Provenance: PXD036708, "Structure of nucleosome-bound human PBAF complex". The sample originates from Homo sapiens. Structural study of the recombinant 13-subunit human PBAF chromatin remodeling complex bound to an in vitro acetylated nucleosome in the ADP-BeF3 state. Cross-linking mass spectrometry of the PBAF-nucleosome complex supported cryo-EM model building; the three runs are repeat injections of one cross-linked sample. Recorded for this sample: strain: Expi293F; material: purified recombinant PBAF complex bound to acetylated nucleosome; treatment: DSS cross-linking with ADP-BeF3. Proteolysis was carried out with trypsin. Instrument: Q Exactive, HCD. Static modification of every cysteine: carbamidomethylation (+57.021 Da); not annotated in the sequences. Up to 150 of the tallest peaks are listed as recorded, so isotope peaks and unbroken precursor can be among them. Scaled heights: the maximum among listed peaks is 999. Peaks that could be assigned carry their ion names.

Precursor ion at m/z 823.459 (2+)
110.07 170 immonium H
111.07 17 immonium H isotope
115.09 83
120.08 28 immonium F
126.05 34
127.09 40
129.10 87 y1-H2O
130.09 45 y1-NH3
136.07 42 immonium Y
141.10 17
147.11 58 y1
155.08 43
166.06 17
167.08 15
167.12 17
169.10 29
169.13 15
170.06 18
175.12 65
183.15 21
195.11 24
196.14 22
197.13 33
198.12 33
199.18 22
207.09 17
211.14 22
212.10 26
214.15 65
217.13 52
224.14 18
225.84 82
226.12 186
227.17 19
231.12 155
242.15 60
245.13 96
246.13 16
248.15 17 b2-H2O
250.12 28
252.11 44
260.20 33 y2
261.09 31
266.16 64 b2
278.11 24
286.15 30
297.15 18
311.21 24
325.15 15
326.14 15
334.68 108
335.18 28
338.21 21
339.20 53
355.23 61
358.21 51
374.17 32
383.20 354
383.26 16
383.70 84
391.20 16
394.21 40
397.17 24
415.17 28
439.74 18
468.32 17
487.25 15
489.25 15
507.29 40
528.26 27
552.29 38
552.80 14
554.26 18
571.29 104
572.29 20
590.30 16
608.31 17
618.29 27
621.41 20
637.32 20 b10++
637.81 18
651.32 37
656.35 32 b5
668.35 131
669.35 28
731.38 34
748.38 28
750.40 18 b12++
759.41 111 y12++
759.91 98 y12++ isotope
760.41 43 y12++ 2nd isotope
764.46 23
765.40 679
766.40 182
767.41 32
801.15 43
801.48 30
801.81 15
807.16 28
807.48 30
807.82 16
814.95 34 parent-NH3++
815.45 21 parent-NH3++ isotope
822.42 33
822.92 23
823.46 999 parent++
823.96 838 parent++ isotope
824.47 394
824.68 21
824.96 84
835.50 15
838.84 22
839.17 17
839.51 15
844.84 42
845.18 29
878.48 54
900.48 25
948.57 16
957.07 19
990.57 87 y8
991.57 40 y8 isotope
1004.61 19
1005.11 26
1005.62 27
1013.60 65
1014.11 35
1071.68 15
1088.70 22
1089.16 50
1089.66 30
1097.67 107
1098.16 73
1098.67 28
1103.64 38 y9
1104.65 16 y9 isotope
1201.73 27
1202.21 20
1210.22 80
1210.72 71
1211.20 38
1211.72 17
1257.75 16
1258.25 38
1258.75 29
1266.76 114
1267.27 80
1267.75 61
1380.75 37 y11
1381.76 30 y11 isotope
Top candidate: KHNYLPFIMELLK [0.99]
Modified residues: none
Chemical formula: C79H124N18O18S
Monoisotopic mass: 1644.9062 Da
Protein: Ubiquitin carboxyl-terminal hydrolase isozyme L5 (UCHL5, Q9Y5K5)
Residues: 289-301
Stretches of unproven order: N3-Y4, P6-E10